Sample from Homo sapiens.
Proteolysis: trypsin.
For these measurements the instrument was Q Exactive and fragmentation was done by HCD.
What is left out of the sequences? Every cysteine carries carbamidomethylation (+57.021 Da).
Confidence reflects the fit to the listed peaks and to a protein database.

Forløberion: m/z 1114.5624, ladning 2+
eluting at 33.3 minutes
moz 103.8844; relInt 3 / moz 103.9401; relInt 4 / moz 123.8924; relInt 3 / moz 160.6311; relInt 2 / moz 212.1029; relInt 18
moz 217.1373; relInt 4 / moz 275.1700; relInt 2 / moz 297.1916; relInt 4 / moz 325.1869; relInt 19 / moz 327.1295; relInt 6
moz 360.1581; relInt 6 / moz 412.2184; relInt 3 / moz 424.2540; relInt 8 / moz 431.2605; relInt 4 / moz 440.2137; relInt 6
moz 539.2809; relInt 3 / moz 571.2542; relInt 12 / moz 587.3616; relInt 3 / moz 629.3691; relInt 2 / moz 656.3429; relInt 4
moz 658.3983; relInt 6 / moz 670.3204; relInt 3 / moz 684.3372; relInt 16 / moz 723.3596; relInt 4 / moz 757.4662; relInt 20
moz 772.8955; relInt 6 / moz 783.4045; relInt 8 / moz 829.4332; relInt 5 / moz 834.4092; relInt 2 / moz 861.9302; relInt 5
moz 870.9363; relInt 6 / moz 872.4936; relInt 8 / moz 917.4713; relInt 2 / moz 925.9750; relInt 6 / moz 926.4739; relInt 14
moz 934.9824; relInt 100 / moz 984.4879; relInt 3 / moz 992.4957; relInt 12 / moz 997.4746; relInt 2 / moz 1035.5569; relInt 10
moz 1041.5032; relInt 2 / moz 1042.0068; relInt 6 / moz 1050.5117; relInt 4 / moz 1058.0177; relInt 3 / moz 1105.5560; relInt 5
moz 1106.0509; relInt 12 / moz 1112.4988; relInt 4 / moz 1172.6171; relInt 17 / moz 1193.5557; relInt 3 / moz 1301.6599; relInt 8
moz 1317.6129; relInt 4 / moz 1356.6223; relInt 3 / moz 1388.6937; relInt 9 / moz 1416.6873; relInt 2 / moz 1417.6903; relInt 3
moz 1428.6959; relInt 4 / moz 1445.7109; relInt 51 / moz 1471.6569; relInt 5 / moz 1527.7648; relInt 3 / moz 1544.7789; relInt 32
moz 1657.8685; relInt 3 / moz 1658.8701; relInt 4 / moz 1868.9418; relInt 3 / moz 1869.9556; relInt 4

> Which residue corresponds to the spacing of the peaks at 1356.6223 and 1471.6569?
Peak-to-peak difference 115.0346; matches aspartate (D), residue mass 115.0269.

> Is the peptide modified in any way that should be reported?
Nope.

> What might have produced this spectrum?
IMDPNIVGSEHYDVARGVQK - firm, 99%

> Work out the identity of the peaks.
  275.1700 y2
  431.2605 y4
  587.3616 y5
  658.3983 y6
  757.4662 y7
  872.4936 y8
  1035.5569 y9
  1172.6171 y10
  1301.6599 y11
  1388.6937 y12
  1445.7109 y13
  723.3596 y13++
  1544.7789 y14
  772.8955 y14++
  1657.8685 y15
  829.4332 y15++
  1868.9418 y17
  934.9824 y17++
  992.4957 y18++
  1058.0177 y19++
  360.1581 b3
  571.2542 b5
  684.3372 b6
  783.4045 b7
  1193.5557 b11
  1356.6223 b12
  1471.6569 b13
  1041.5032 b19++
  1428.6959 y13-NH3
  1527.7648 y14-NH3
  925.9750 y17-H2O++
  926.4739 y17-NH3++
  217.1373 a2
  656.3429 a6
  1105.5560 p-H2O++
  1106.0509 p-NH3++
  212.1029 internal PN
  325.1869 internal PNI
  327.1295 internal DPN
  424.2540 internal PNIV
  440.2137 internal DPNI
  1042.0068 b19++ isotope
  1658.8701 y15 isotope
  1869.9556 y17 isotope

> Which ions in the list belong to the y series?
y2, y4, y5, y6, y7, y8, y9, y10, y11, y12, y13, y14, y15, y17, y18 and y19.

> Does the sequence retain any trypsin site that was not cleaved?
1; cleavage was missed after R16.

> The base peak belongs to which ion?
Peak at m/z 934.9824, assigned y17++: the last 17 residues (PNIVGSEHYDVARGVQK), charge 2+.